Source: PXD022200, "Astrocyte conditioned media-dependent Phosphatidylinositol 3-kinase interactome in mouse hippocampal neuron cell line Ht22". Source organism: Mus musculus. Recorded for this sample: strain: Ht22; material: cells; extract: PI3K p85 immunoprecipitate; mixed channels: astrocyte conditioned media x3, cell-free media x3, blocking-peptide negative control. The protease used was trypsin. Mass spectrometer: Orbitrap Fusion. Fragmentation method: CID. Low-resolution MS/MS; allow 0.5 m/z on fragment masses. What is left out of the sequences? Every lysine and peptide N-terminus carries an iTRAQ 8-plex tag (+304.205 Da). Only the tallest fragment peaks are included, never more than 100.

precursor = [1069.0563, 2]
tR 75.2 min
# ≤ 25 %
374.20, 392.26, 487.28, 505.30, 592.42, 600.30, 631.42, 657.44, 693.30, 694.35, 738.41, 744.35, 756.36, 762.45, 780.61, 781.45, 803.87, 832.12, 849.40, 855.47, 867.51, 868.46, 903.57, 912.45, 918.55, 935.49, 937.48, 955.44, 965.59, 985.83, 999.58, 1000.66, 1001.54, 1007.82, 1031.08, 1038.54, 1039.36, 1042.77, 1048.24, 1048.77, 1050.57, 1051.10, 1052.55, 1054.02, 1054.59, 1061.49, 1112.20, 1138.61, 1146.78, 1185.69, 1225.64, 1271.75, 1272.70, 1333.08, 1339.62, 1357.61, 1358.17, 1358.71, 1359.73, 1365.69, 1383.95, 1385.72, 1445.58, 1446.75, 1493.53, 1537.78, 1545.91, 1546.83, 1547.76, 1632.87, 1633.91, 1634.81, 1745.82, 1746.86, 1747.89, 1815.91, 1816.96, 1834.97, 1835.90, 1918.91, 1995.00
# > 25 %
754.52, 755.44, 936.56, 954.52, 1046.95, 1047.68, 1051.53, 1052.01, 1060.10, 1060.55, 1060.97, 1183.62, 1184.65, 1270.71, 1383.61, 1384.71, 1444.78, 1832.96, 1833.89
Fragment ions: b1+ (392.26); b2-H2O+ (487.28); b2+ (505.30); b3+ (592.42); y6+ (600.30); y7+ (657.44); b4+ (693.30); y8+ (754.52); y8+ isotope (755.44); b5-H2O+ (762.45); b5+ (780.61); b6-H2O+ (849.40); y9+ (855.47); b6+ (867.51); y10+ (912.45); b7-H2O+ (936.56); b7-H2O+ isotope (937.48); b7+ (954.52); b7+ isotope (955.44); y11+ (999.58); b8+ (1051.53); precursor-H2O++ (1060.10); b9+ (1138.61); y13+ (1183.62); y13+ isotope (1184.65); b10+ (1225.64); y14+ (1270.71); y14+ isotope (1271.75); y15-H2O+ (1339.62); y15+ (1357.61); b12-H2O+ (1365.69); b12+ (1383.61); y16+ (1444.78); b14+ (1537.78); y17+ (1545.91); y18+ (1632.87); y18+ isotope (1633.91); y19+ (1745.82); y19+ isotope (1746.86)
Rank 1: SLSTSSSPSSGTPGPSGLAR
Certainty: 99%
Could also be: none
Modifications: only the fixed ones | Molecular formula: C81[13C]7H149N26[15N]O34 | Theoretical neutral mass: 2136.0965 Da | Explained intensity: 50% | Bonds covered: 14 of 19 | From protein: Myocardin-related transcription factor A (Mrtfa, Q8K4J6) | Protein positions: 349-368 | Neutral mass: 2136.098 Da | Stretches of unproven order: P15-R20